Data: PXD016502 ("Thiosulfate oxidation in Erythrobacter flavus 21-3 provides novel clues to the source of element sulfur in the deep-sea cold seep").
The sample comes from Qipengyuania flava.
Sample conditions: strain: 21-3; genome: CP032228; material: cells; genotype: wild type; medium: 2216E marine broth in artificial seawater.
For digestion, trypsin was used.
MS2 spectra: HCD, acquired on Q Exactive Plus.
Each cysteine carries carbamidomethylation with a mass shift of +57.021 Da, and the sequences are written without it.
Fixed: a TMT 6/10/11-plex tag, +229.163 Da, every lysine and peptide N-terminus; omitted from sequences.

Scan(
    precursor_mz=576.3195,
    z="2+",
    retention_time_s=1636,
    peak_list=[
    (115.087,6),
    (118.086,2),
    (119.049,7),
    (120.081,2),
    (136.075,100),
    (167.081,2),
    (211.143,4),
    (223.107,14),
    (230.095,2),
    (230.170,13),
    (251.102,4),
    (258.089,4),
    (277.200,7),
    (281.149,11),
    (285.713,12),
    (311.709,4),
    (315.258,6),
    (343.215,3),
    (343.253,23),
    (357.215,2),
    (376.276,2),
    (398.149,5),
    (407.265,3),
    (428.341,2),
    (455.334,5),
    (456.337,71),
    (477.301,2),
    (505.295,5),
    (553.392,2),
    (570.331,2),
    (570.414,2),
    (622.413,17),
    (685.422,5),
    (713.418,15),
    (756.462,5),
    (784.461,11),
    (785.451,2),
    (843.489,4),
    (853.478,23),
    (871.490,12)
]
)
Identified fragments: 118.086 y1 +V, 281.149 y2 +Y, 343.253 b1 +I, 456.337 b2 +L, 553.392 b3 +P, 713.418 b4 +C, 784.461 b5 +A, 871.490 b6 +S, 853.478 b6-18, 315.258 a1, 428.341 a2, 685.422 a4, 756.462 a5, 843.489 a6, 211.143 int. LP, 223.107 int. SY-28, 230.095 int. PC-28, 251.102 int. SY, 258.089 int. PC, 136.075 Imm-Y, 230.170 cleaved tag
Shortlist:
- ILPCASYV (very strong, 99%)
Molecular formula: C50[13C]4H87N10[15N]O14S
Calculated mass: 1150.6259 Da
Error: -1.3 ppm
Share of listed intensity explained: 79%
Bonds covered: 7 of 7
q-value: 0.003
Neutral mass: 1150.624 Da
Peptide ends: one end was not made by the enzyme